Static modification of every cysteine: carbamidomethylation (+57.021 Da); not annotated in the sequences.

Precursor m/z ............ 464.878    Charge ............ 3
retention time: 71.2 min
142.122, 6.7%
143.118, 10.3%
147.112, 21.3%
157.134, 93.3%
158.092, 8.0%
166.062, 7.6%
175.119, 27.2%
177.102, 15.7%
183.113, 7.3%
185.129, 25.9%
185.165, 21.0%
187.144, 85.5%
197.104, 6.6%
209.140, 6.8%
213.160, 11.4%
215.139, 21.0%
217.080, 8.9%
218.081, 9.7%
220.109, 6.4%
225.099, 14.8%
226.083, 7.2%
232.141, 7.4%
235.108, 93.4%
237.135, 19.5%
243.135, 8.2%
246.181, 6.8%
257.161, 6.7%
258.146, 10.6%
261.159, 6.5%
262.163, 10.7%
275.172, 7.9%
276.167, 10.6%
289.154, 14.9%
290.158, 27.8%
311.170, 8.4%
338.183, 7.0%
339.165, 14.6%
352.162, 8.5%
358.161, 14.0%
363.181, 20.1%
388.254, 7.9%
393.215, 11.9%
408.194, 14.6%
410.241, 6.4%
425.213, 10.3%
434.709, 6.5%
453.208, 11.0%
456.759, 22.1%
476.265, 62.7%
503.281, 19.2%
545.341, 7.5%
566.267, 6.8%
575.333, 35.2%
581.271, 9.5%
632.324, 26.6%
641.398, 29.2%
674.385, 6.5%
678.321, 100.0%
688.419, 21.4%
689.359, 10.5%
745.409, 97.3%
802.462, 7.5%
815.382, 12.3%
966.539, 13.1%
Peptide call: N[Deamidated]FTDVHPDYGAR
Probability correct: 0.40
Next best: something else - 0.60
Measured neutral mass: 1391.612 Da
Peak labels: y1-NH3 at 158.092 | y1 at 175.119 | a2 at 235.108 | internal-DVH at 352.162 | b6++ at 358.161 | y7++ at 408.194 | internal-TDVH at 453.208 | y5 at 581.271 | y6 at 678.321 | y7 at 815.382

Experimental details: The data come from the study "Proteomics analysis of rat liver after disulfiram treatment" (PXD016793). Species of origin: Rattus norvegicus. Sample conditions: strain: Sprague-Dawley; material: liver; treatment: none (standard diet alone); dose: 0 mg/kg body weight; medium: standard diet; time: 12 weeks. The proteins underwent trypsin digestion. Instrument = Q Exactive; fragmentation = HCD.